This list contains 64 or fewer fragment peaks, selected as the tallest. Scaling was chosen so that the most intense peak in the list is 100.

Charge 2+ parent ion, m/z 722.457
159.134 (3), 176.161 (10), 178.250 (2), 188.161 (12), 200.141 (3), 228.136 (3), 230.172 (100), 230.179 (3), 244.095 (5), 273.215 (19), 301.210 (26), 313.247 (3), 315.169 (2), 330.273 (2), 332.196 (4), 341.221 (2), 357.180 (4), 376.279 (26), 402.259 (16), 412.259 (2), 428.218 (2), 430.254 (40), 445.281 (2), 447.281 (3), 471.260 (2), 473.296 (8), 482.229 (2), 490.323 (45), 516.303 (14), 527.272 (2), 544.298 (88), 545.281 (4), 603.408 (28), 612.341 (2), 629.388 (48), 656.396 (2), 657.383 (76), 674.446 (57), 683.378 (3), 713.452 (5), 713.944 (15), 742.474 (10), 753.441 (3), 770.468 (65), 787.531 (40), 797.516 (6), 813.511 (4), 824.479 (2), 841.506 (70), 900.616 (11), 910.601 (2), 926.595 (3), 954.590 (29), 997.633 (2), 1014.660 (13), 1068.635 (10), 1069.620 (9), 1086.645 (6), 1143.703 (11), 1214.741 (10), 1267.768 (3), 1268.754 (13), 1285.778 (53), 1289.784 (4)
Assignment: (tmt)-AENIIAINK(tmt) (confidence 0.99)
PTMs: a TMT 6/10/11-plex tag on the N-terminus and a TMT 6/10/11-plex tag on K9; Formula: C59[13C]8H116N14[15N]2O18; Monoisotopic mass: 1442.8863 Da; Bond coverage: 8 of 8; From protein: Uroporphyrinogen decarboxylase (URO-D) domain-containing protein (Dhaf_0721, B8FVZ9); Protein positions: 374-382; Organism: Desulfitobacterium hafniense; Precursor neutral mass: 1442.899 Da; Order not fixed by the main ion series: none
Ions assigned:
159.134 3 ?
176.161 10 ?
178.250 2 ?
188.161 12 ?
200.141 3 int(NI-CO)
228.136 3 int(NI)
230.172 100 tag ion
230.179 3 ?
244.095 5 int(EN)
273.215 19 a1
301.210 26 b1
313.247 3 ?
315.169 2 ?
330.273 2 ?
332.196 4 ?
341.221 2 int(NII)
357.180 4 int(ENI)
376.279 26 y1
402.259 16 a2
412.259 2 int(NIIA)
428.218 2 ?
430.254 40 b2
445.281 2 ?
447.281 3 ?
471.260 2 ?
473.296 8 y2-NH3
482.229 2 ?
490.323 45 y2
516.303 14 a3
527.272 2 b3-NH3
544.298 88 b3
545.281 4 ?
603.408 28 y3
612.341 2 ?
629.388 48 a4
656.396 2 ?
657.383 76 b4
674.446 57 y4
683.378 3 ?
713.452 5 precursor-H2O(2+)
713.944 15 precursor-NH3(2+)
742.474 10 a5
753.441 3 b5-NH3
770.468 65 b5
787.531 40 y5
797.516 6 ?
813.511 4 a6
824.479 2 b6-NH3
841.506 70 b6
900.616 11 y6
910.601 2 ?
926.595 3 a7
954.590 29 b7
997.633 2 y7-NH3
1014.660 13 y7
1068.635 10 b8
1069.620 9 ?
1086.645 6 ?
1143.703 11 y8
1214.741 10 ?
1267.768 3 ?
1268.754 13 ?
1285.778 53 ?
1289.784 4 ?

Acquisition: Species sampled: Desulfitobacterium hafniense DCB-2. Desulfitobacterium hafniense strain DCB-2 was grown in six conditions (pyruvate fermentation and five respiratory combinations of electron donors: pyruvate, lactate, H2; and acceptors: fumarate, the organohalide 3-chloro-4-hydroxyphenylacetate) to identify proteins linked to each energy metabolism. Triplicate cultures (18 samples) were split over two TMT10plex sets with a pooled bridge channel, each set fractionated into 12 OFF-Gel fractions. Conditions of this sample: strain: DCB-2; material: cells; extract: OFF-Gel peptide fraction; fraction: 04. Cleavage enzyme: trypsin. Fragmentation was carried out by HCD, with Orbitrap Fusion Lumos as the instrument.